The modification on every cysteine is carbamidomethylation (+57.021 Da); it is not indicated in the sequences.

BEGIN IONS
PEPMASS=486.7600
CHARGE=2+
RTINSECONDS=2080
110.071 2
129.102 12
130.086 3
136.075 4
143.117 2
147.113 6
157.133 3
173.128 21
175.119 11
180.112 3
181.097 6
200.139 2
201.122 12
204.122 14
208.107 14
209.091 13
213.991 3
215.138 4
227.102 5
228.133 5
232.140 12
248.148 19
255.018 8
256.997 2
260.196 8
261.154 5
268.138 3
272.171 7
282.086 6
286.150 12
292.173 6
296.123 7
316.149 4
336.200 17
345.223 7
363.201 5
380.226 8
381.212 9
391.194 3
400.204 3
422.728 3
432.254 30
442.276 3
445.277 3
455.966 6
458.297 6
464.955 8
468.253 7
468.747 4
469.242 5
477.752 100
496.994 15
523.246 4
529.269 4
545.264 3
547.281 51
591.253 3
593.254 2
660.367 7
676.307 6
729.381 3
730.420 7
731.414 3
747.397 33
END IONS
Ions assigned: 175.119 is y1 | 232.140 is y2 | 345.223 is y3 | 432.254 is y4 | 547.281 is y5 | 660.367 is y6 | 747.397 is y7 | 422.728 is y8(2+) | 529.269 is y5-H2O | 729.381 is y7-H2O | 208.107 is b2-H2O | 209.091 is b2-NH3 | 296.123 is b3-NH3 | 523.246 is b5-H2O | 477.752 is parent-H2O(2+) | 173.128 is int(SL-CO) | 201.122 is int(SL) | 316.149 is int(SLD)
Candidate: QPSLDSLGR
Conf.: very high, 99%
Calculated monoisotopic mass: 971.5036 Da; Precursor mass error: +1.9 ppm; Matched intensity: 55%; Cleavages seen: 8 of 8

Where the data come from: Sample species: Homo sapiens. Fragment ions were generated by HCD.